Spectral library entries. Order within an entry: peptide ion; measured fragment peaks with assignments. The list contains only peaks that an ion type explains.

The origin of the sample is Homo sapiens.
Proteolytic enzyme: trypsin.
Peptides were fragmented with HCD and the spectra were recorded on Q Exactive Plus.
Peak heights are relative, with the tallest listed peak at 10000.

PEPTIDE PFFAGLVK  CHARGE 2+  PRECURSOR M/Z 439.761
[
120.081 = 3340 = immonium F
129.102 = 2668 = y1-H2O
130.086 = 2422 = y1-NH3
143.118 = 296 = GL-CO internal
147.113 = 3564 = y1
171.112 = 395 = GL internal
217.133 = 10000 = a2
219.112 = 695 = FA internal
228.170 = 454 = y2-H2O
242.150 = 1561 = AGL internal
245.128 = 3176 = b2
246.181 = 2878 = y2
267.149 = 552 = FF-CO internal
270.182 = 354 = GLV internal
276.134 = 2800 = FAG internal
295.144 = 610 = FF internal
341.217 = 939 = AGLV internal
359.265 = 288 = y3
366.180 = 246 = FFA internal
389.217 = 2408 = FAGL internal
392.195 = 839 = b3
416.286 = 1803 = y4
423.203 = 933 = FFAG internal
487.324 = 2285 = y5
492.260 = 680 = a5
520.253 = 1187 = b5
605.343 = 1209 = a6
633.339 = 420 = b6
634.393 = 5303 = y6
781.460 = 4622 = y7
]
How sure: secure, 99%